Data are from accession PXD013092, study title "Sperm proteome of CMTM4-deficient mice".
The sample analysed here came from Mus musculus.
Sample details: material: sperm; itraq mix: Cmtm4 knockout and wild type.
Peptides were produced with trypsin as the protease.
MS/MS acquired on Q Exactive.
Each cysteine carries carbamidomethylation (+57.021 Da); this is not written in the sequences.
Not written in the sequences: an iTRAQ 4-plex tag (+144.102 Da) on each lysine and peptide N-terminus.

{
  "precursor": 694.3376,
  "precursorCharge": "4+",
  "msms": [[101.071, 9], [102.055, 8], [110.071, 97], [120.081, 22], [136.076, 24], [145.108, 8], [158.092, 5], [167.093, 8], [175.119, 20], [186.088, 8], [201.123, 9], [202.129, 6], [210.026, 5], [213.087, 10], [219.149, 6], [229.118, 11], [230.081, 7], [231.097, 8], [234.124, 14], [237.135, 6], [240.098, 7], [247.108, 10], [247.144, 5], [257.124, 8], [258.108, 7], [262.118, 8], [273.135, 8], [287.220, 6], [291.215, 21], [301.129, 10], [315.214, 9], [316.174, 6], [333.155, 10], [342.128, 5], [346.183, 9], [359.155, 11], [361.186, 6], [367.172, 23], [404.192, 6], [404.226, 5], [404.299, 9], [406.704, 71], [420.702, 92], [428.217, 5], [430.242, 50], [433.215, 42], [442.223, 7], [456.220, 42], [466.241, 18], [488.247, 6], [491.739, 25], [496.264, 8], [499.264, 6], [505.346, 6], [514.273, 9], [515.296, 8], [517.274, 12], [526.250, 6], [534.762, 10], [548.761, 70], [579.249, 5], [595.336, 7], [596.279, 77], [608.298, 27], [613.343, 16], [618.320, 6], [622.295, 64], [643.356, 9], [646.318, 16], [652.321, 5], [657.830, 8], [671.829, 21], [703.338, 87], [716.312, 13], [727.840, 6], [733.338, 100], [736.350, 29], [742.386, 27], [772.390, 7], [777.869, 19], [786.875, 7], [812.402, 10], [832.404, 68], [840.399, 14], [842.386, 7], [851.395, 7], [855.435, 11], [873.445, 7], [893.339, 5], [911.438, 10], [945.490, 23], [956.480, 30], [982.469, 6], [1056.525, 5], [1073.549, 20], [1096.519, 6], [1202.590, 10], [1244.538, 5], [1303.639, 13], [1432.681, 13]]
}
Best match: GIDSEGHAANFVETEQIVHYSGNR (confident, 99%)
Calculated monoisotopic mass: 2773.3178 Da
Precursor error: +1.3 ppm
Source protein: Phosphatidylinositol-3-phosphatase SAC1 (Sacm1l, Q9EP69)
Location: 227-250
Species: Mus musculus
Explained peaks: 101.071 immonium Q | 102.055 immonium E | 110.071 immonium H | 120.081 immonium F | 136.076 immonium Y | 145.108 intact tag | 158.092 y(1)-NH3 | 175.119 y(1) | 186.088 int AN | 201.123 int ID-CO | 202.129 b(1) | 213.087 int ET-H2O | 219.149 int FV-CO | 229.118 int ID | 231.097 int ET | 234.124 int NF-CO | 237.135 int VH | 240.098 int EQ-H2O | 247.144 int FV | 257.124 int AAN | 258.108 int EQ | 262.118 int NF | 273.135 int HY-CO | 287.220 a(2) | 301.129 int HY | 315.214 b(2) | 333.155 int ANF | 346.183 y(3) | 359.155 int TEQ | 361.186 int NFV | 367.172 y(6)++ | 404.192 int AANF | 420.702 b(7)++ | 430.242 b(3) | 433.215 y(4) | 456.220 b(8)++ | 491.739 b(9)++ | 499.264 b(4)-H2O | 517.274 b(4) | 548.761 b(10)++ | 579.249 y(5)-NH3 | 596.279 y(5) | 618.320 a(5) | 622.295 b(11)++ | 646.318 b(5) | 652.321 y(11)++ | 671.829 b(12)++ | 703.338 b(6) | 716.312 y(6)-NH3 | 727.840 b(13)-NH3++ | 733.338 y(6) | 736.350 b(13)++ | 777.869 b(14)-H2O++ | 786.875 b(14)++ | 812.402 a(7) | 832.404 y(7) | 840.399 b(7) | 842.386 b(15)-H2O++ | 851.395 b(15)++ | 911.438 b(8) | 945.490 y(8) | 982.469 b(9) | 1056.525 y(9)-NH3 | 1073.549 y(9) | 1096.519 b(10) | 1202.590 y(10) | 1303.639 y(11) | 1432.681 y(12)